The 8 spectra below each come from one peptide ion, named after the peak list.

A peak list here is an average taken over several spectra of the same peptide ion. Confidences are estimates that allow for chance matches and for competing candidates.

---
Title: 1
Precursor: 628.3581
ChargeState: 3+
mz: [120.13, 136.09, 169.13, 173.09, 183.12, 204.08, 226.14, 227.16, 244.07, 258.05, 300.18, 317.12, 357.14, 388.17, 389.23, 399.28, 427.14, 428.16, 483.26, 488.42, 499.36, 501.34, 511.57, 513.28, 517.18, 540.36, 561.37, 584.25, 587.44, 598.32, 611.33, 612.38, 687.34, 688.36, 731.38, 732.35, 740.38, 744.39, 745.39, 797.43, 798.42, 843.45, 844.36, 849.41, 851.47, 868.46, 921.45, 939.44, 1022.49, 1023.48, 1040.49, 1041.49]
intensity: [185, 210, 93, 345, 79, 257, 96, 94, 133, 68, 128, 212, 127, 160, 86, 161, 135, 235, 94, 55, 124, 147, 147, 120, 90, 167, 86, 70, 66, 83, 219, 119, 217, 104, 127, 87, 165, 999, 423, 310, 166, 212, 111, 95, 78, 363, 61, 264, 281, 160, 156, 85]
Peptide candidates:
* KGQILAEGAATVGGELALGK	99%
Modifications: none
Organism: Zea mays
Peaks accounted for: 744.39 y8 | 745.39 y8 isotope | 868.46 b9 | 797.43 b8 | 1022.49 b11-H2O | 939.44 b10 | 204.08 y2 | 611.33 b6 | 687.34 y7 | 317.12 y3 | 843.45 y9 | 540.36 b5 | 798.42 b8 isotope | 740.38 b7 | 399.28 b8^2 or a4 | 1023.48 b11-H2O isotope | 388.17 y4 | 1040.49 b11 | 501.34 y5 | 427.14 b4 | 300.18 y3-NH3 | 499.36 y11-H2O^2 | 844.36 y9 isotope | 688.36 y7 isotope | 849.41 y18^2 | 483.26 y5-H2O | 169.13 b2-NH3 | 561.37 b12-H2O^2 | 1041.49 b11 isotope | 851.47 b9-NH3 | 921.45 b10-H2O

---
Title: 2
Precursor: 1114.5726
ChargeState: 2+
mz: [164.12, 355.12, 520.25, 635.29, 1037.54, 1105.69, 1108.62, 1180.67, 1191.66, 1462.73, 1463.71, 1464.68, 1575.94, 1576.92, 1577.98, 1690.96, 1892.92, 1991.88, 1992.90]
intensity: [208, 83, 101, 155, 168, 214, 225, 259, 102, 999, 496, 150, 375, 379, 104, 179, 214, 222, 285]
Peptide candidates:
* HVVTTDLPQEALMIQEFTR	90%
Modifications: none
Peaks accounted for: 1462.73 y12 | 1463.71 y12 isotope | 1576.92 y13 isotope | 1575.94 y13 | 1992.90 y17 isotope | 1108.62 y9 | 1991.88 y17 | 1105.69 precursor-H2O^2 | 1892.92 y16 | 1690.96 y14 | 1037.54 y8 | 635.29 b6-H2O | 1191.66 b11 | 520.25 b5-H2O

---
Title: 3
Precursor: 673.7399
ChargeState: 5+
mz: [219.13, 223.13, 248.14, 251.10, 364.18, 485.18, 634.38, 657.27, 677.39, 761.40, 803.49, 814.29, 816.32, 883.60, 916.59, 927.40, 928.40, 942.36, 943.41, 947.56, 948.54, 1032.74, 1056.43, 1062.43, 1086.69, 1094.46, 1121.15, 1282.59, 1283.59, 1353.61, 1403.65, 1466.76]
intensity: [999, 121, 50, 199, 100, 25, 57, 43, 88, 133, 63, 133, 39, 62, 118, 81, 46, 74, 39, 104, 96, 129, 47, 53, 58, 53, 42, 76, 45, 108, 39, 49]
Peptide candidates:
* FVLSAGHGC[Carbamidomethyl]MLQYALLHLAGYDSVKEEDLK	90%
Modifications: carbamidomethylation on C9
Organism: Zea mays
Peaks accounted for: 219.13 a2 | 761.40 y6 | 1032.74 y18^2 | 1353.61 y12 | 947.56 y8 | 677.39 y12^2 | 1282.59 y11 | 634.38 y17^3 | 1062.43 y9 | 1466.76 y13

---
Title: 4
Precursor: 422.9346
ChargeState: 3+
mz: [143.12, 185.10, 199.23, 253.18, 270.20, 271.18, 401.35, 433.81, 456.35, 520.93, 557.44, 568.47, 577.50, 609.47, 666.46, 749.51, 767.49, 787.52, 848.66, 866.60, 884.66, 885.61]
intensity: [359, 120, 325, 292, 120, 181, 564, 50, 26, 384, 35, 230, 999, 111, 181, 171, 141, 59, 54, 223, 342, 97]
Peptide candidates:
* ILRPEGTVILR	99%
Modifications: none
Peaks accounted for: 577.50 y10^2 | 401.35 y3 | 520.93 y9^2 | 884.66 y8 | 199.23 a2 | 568.47 y10-H2O^2 | 866.60 b8 | 271.18 y2-NH3 | 666.46 b6 | 749.51 b7-H2O | 767.49 b7 | 270.20 y2-H2O | 609.47 b5 | 885.61 y8 isotope | 787.52 y7 | 848.66 b8-H2O

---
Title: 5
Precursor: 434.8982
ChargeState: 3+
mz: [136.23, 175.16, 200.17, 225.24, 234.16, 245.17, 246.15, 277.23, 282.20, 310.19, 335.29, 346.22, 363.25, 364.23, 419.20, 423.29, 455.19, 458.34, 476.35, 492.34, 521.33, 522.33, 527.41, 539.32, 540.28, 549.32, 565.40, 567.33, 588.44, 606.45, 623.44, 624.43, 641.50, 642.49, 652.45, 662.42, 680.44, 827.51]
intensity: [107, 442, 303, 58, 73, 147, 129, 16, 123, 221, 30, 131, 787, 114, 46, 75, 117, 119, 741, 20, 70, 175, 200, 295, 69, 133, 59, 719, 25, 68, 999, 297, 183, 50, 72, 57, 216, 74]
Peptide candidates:
* GSHGDIIFLTSR	99%
Modifications: none
Peaks accounted for: 623.44 y5 | 363.25 y3 | 476.35 y4 | 567.33 b6 | 175.16 y1 | 624.43 y5 isotope | 680.44 b7 | 245.17 y2-NH3 | 549.32 b6-H2O | 346.22 y3-NH3 | 282.20 b3 | 458.34 y4-H2O | 364.23 y3 isotope | 827.51 b8 | 521.33 b10^2 | 606.45 y5-NH3 | 662.42 b7-H2O

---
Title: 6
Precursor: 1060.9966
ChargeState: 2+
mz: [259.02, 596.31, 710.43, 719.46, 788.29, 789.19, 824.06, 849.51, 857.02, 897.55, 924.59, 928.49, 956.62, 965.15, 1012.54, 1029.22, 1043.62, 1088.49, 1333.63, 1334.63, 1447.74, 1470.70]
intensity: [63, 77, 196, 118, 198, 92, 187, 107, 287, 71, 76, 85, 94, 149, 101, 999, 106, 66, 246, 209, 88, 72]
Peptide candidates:
* GAHM[Oxidation]NFNPSHYFVEEVVK	90%
Modifications: oxidation on M4
Organism: Zea mays
Peaks accounted for: 1333.63 y11 | 1334.63 y11 isotope | 788.29 b7 | 710.43 b12^2 | 849.51 y7 | 1012.54 y8 | 789.19 b7 isotope | 1447.74 y12 | 928.49 y15^2

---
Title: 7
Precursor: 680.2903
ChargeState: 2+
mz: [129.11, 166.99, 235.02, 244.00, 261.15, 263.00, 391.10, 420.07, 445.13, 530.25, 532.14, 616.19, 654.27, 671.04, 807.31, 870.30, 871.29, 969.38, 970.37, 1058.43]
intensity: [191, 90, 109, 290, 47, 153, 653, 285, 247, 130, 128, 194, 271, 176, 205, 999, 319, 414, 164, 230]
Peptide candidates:
* FNEVSESM[Oxidation]SADK	90%
Modifications: oxidation on M8
Peaks accounted for: 870.30 y8 | 391.10 b3 | 969.38 y9 | 871.29 y8 isotope | 244.00 b2-H2O or y2-H2O | 420.07 y4 | 654.27 y6 | 129.11 y1-H2O | 671.04 precursor-H2O^2 | 970.37 y9 isotope

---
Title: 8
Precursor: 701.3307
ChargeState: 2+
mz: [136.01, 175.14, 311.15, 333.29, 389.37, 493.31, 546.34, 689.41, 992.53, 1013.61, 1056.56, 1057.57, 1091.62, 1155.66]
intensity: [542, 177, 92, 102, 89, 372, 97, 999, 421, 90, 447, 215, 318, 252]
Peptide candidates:
* FVVGYM[Oxidation]PVC[Carbamidomethyl]GEK	90%
Modifications: oxidation on M6 and carbamidomethylation on C9
Peaks accounted for: 689.41 y6 | 136.01 imm Y | 1056.56 y9 | 493.31 y4 | 1155.66 y10 | 1057.57 y9 isotope | 333.29 y3

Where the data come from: The material is from Zea mays. The method of fragmentation was HCD. The fragment scans are low resolution (about ±0.5 m/z).